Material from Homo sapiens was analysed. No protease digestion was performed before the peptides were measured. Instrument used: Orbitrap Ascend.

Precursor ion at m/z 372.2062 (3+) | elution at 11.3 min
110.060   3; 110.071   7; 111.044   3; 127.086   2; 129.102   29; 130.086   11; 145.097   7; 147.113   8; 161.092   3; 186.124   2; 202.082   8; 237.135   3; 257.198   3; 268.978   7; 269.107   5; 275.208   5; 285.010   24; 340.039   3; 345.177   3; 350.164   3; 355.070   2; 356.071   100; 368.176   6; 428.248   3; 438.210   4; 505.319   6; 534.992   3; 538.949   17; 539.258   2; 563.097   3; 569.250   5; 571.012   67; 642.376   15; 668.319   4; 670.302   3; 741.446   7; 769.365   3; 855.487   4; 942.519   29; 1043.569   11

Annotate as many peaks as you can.
y1 +K (147.113), y2 +K (275.208), y4 +MV (505.319), y5 +H (642.376), y6 +V (741.446), y7 +N (855.487), y7++ (428.248), y8 +S (942.519), y9 +T (1043.569), y1-H2O (129.102), y1-NH3 (130.086), y2-H2O (257.198), a2 (145.097), int. VHM (368.176), int. SNVH (438.210), H immonium (110.071)

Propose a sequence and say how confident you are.
ATSNVHMVKK
Posterior probability: 0.99

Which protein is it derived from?
KN motif and ankyrin repeat domain-containing protein 2 (KANK2, Q63ZY3), residues 395 to 404.

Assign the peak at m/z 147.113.
Ion y1 is the peak at m/z 147.113: the last residue (K), charge 1+.

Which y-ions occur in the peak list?
y1, y2, y4, y5, y6, y7, y8 and y9.

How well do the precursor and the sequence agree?
Calculated m/z: 372.2061; error: +0.3 ppm.